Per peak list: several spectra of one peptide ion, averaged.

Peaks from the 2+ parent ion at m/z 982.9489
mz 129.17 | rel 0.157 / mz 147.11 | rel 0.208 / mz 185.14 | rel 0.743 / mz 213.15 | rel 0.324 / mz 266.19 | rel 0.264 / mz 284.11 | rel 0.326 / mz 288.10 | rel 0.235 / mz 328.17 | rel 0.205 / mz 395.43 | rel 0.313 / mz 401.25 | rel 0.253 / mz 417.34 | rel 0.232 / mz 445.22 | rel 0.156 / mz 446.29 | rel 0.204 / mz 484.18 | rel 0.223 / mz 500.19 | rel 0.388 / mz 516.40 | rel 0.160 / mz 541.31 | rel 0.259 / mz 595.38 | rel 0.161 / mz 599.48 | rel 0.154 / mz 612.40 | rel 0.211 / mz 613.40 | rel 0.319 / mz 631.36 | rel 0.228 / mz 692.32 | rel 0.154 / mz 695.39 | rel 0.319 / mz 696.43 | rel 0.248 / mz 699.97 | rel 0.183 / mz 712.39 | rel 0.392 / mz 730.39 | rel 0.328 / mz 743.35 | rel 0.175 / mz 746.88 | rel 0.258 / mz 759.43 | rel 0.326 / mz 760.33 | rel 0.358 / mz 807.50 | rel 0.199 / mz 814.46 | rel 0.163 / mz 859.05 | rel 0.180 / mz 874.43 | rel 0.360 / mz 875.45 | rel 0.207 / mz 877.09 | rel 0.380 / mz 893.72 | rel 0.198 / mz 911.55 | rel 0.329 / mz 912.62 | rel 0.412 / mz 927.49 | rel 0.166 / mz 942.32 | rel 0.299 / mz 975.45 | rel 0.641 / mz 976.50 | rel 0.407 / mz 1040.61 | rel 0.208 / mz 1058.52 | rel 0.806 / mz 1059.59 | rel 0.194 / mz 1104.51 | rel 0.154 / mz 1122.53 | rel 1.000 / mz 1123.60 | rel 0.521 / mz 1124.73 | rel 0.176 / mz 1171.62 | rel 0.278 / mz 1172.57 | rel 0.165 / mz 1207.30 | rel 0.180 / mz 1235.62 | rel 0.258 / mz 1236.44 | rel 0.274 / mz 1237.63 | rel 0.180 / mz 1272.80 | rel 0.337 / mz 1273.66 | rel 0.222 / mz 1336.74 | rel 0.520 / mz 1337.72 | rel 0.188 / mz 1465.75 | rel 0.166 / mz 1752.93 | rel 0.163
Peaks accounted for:
- y1, 147.11
- y2, 284.11
- y4, 541.31
- y5, 612.40
- y6, 759.43
- y7, 874.43
- y8, 975.45
- y9, 1122.53
- y10, 1235.62
- y11, 1336.74
- y12, 1465.75
- y15, 1752.93
- y15^2, 877.09
- b2, 213.15
- b3, 328.17
- b5, 500.19
- b7, 730.39
- y1-H2O, 129.17
- y2-H2O, 266.19
- y5-NH3, 595.38
- y9-H2O, 1104.51
- b7-H2O, 712.39
- a2, 185.14
- y7 13C, 875.45
- y8 13C, 976.50
- y9 13C, 1123.60
- y11 13C, 1337.72
First choice: VLDGDETLFTDM(+15.99)AQEHK 0.99
Calculated monoisotopic mass: 1963.8833 Da
Backbone bonds with an ion: 13 of 16
Order not fixed by the main ion series: V1-L2, G4-D5, Q14-E15

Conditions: Sample: Zea mays. Fragmented by HCD. Fragments were measured at unit resolution, so match them within 0.5 m/z.